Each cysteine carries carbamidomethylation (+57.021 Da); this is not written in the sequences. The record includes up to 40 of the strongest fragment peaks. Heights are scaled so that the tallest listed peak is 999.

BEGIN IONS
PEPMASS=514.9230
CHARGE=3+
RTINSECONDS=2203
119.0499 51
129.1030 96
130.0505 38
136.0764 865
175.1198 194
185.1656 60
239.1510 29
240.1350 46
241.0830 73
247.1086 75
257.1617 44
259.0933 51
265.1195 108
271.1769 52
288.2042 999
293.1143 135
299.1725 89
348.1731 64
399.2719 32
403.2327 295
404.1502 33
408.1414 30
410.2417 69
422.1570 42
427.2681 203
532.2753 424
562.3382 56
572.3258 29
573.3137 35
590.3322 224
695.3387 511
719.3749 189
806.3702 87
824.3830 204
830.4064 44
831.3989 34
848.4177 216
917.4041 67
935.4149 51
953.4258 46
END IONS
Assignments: 175.12 y1, 288.20 y2, 403.23 y3, 532.28 y4, 695.34 y5, 348.17 y5++, 824.38 y6, 953.43 y7, 257.16 b2, 427.27 b4, 590.33 b5, 719.37 b6, 848.42 b7, 271.18 y2-NH3, 806.37 y6-H2O, 935.41 y7-H2O, 239.15 b2-H2O, 240.14 b2-NH3, 410.24 b4-NH3, 572.33 b5-H2O, 830.41 b7-H2O, 831.40 b7-NH3, 399.27 a4, 562.34 a5, 241.08 internal-EE-H2O, 259.09 internal-EE, 265.12 internal-YE-CO, 293.11 internal-YE, 299.17 internal-QGI, 404.15 internal-YEE-H2O, 408.14 internal-YED, 422.16 internal-YEE, 136.08 immonium Y
Assignment: KQGIYEEYEDIR - 99%
Modified residues: none; Molecular formula: C68H103N17O24; Calculated monoisotopic mass: 1541.7362 Da; Mass error: +7.1 ppm; Matched intensity: 93%; Precursor neutral mass: 1541.747 Da

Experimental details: Sample origin: Homo sapiens. The data were collected using HCD fragmentation.